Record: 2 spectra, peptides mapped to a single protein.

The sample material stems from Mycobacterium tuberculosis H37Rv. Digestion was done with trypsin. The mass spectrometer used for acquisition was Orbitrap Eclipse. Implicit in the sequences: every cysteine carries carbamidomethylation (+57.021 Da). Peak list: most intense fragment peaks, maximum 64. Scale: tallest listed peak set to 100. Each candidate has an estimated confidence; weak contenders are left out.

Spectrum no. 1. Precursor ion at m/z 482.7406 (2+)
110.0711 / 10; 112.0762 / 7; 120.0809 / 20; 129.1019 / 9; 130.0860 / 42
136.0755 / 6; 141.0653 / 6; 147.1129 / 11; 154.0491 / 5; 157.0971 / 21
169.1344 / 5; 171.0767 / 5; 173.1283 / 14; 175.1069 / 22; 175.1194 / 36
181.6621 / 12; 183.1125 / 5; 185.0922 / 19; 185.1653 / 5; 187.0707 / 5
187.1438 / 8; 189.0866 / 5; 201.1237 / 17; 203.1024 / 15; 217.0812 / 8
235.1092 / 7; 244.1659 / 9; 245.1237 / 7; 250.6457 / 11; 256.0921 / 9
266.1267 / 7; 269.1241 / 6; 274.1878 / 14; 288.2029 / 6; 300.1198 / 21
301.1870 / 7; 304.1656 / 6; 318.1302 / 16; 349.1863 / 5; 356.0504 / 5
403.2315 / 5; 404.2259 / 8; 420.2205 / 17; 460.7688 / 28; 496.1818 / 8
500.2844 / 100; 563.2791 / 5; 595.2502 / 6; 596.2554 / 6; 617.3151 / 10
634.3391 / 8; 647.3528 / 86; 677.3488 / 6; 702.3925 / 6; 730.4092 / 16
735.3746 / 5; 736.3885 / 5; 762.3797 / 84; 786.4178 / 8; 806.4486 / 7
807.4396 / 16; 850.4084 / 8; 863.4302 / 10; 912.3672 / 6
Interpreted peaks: 175.1194 = y1 +R; 304.1656 = y2 +E; 403.2315 = y3 +V; 500.2844 = y4 +P; 250.6457 = y4(2+); 647.3528 = y5 +F; 762.3797 = y6 +D; 863.4302 = y7 +T; 203.1024 = b2 +TT; 318.1302 = b3 +D; 185.0922 = b2-H2O; 300.1198 = b3-H2O; 175.1069 = a2; 189.0866 = TD-CO internal; 217.0812 = TD internal; 120.0809 = immonium F
Suggested sequence: TTDFPVER
Confidence in the match: 0.99
Alternative assignments: none

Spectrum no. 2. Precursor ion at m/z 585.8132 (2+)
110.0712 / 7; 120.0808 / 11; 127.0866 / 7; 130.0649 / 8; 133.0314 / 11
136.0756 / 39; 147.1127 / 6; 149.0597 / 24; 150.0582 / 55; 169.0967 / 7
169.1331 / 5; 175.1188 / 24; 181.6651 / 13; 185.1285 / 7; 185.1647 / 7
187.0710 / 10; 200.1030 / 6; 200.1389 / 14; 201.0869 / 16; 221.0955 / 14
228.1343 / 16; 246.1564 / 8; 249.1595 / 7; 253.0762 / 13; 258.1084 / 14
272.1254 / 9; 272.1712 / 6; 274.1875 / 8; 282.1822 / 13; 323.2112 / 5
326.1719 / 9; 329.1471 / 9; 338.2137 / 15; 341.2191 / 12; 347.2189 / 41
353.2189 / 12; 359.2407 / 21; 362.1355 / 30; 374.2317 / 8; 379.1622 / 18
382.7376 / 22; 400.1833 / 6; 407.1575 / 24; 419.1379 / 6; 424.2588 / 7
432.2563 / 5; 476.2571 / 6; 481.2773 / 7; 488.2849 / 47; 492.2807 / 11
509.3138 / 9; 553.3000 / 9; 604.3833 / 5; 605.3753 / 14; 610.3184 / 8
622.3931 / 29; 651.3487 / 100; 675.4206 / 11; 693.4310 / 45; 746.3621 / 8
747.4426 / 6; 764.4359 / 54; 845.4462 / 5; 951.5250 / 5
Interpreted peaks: 150.0582 = y1 +M; 221.0955 = y2 +A; 407.1575 = y4 +EG; 228.1343 = b2 +QV; 341.2191 = b3 +L; 509.3138 = b5 +PA; 622.3931 = b6 +L; 693.4310 = b7 +A; 323.2112 = b3-H2O; 492.2807 = b5-NH3; 604.3833 = b6-H2O; 675.4206 = b7-H2O; 747.4426 = b8-NH3; 200.1389 = a2; 258.1084 = AEG internal; 272.1254 = AAE internal; 282.1822 = LPA internal; 329.1471 = AAEG internal; 353.2189 = PALA internal; 424.2588 = PALAA internal; 553.3000 = PALAAE internal
Suggested sequence: QVLPALAAEGAM
Confidence in the match: 0.99
Alternative assignments: none

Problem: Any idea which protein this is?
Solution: Probable acyl-CoA dehydrogenase FadE25 (fadE25, P9WQG1).

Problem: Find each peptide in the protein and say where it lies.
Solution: QVLPALAAEGAM (118-129), TTDFPVER (354-361).

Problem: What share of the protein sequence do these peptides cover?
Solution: 5% coverage, from 20 of 389 residues.